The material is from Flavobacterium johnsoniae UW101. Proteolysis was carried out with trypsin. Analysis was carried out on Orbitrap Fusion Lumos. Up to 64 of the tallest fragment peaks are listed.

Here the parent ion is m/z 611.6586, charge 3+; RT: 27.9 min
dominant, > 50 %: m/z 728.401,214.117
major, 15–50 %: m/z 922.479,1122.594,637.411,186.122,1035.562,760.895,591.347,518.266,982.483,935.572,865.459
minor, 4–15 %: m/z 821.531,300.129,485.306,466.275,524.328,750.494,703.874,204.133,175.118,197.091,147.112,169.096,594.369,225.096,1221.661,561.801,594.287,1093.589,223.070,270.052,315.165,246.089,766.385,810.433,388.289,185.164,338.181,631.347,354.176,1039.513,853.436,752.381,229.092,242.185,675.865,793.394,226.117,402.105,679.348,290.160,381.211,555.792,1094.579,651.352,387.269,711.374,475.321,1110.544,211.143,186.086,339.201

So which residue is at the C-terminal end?
R (arginine).

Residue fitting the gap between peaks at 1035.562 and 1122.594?
The distance between the peaks is 87.032, which fits the residue mass of serine (S), 87.032.

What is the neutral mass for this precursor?
1831.954 Da, where the mass equals 3 times (m/z − 1.00728).

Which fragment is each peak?
175.12 is y1; 518.27 is y6; 631.35 is y7; 728.40 is y8; 865.46 is y9; 922.48 is y10; 1035.56 is y11; 1122.59 is y12; 561.80 is y12²⁺; 1221.66 is y13; 703.87 is y16²⁺; 760.90 is y17²⁺; 810.43 is y18²⁺; 214.12 is b2; 711.37 is b8; 752.38 is y17-NH3²⁺; 197.09 is b2-NH3; 186.12 is a2; 186.09 is int GGA; 211.14 is int PL; 229.09 is int NGG; 300.13 is int NGGA; 315.17 is int GAVS; 339.20 is int PLGA

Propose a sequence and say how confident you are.
VNVNGGAVSLGHPLGASGAR (99%)
Likely co-fragmented peptide: LKEFDPIYAK, charge 2, m/z 612.33; its peaks: 147.11 is y1; 242.19 is b2; 381.21 is y3; 591.35 is y5; 853.44 is y7; 982.48 is y8